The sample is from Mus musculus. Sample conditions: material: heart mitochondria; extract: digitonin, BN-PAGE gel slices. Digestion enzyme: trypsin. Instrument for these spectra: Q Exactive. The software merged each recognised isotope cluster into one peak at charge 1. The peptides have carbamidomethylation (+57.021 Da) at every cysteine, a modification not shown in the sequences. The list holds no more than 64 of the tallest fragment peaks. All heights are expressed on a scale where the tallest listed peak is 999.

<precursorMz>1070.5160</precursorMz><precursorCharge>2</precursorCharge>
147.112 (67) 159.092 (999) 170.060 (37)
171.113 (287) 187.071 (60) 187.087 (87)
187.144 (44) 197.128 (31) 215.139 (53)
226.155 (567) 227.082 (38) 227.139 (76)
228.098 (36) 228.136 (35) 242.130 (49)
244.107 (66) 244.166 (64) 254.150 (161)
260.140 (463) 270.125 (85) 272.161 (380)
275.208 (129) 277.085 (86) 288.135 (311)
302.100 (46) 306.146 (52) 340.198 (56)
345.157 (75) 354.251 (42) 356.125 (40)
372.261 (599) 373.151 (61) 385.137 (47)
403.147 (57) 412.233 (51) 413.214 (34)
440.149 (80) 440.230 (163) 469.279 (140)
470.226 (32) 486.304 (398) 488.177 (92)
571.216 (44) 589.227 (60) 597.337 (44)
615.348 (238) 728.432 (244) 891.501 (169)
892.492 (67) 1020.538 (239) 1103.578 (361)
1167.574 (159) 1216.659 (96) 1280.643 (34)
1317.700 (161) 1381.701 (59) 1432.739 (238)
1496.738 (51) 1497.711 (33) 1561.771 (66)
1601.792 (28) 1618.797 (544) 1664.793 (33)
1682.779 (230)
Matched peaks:
147.112 y1
275.208 y2
372.261 y3
486.304 y4
615.348 y5
728.432 y6
891.501 y7
1020.538 y8
1167.574 y9
1280.643 y10
1381.701 y11
1496.738 y12
1682.779 y14
171.113 b2
272.161 b3
354.251 y3-H2O
469.279 y4-NH3
597.337 y5-H2O
1103.578 y9-CH4SO
1216.659 y10-CH4SO
1317.700 y11-CH4SO
1432.739 y12-CH4SO
1561.771 y13-CH4SO
1618.797 y14-CH4SO
1664.793 y14-H2O
254.150 b3-H2O
440.230 b4-H2O
244.166 a3
187.071 internal GE
187.144 internal IT-CO
197.128 internal IT-H2O
215.139 internal IT
226.155 internal PK
244.107 internal WG
260.140 internal TW-CO
270.125 internal TW-H2O
277.085 internal M[Oxidation]E
288.135 internal TW
302.100 internal GED
340.198 internal NPK
345.157 internal TWG
373.151 internal WGE
403.147 internal GEDT
440.149 internal M[Oxidation]EY
488.177 internal WGED
159.092 W immonium
Putative IDs: {"GITWGEDTLM[Oxidation]EYLENPKK": "99%"}
PTMs: oxidation on M10
Calculated mass: 2139.0194 Da
Error: -0.9 ppm
Share of listed intensity explained: 91%
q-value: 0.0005
Species: Mus musculus